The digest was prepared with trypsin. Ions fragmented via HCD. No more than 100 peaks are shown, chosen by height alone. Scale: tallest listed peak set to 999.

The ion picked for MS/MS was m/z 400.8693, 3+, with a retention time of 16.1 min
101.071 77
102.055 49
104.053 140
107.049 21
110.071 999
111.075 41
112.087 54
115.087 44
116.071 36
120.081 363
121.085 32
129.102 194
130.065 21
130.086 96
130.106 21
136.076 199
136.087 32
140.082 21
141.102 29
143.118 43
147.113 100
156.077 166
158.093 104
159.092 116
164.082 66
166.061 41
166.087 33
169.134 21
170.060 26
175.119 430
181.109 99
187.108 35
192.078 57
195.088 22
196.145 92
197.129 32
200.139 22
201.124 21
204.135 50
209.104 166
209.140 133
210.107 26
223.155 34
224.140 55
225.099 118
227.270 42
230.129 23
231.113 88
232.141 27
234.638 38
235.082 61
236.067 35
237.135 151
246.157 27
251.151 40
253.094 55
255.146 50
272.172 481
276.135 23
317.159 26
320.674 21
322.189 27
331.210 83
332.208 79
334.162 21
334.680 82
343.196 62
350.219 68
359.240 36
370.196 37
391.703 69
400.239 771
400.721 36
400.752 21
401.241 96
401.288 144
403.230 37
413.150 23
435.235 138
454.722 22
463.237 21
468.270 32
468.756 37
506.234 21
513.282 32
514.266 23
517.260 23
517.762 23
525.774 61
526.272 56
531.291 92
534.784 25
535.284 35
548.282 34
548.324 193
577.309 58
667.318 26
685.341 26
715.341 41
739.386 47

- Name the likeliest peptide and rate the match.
  QFWAHQVER
Confidence in the match: very strong

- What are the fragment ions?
  110.071 (imm H); 175.119 (y1); 120.081 (imm F); 159.092 (imm W); 158.093 (y1-NH3); 531.291 (y4); 334.680 (y5 2+); 101.071 (a1); 112.087 (imm R-NH3); 102.055 (imm E); 739.386 (y6); 111.075 (imm H M+1); 403.230 (y3); 370.196 (y6 2+); 513.282 (y4-H2O); 121.085 (imm F M+1); 276.135 (b2); 514.266 (y4-NH3); 454.722 (y7-NH3 2+); 463.237 (y7 2+)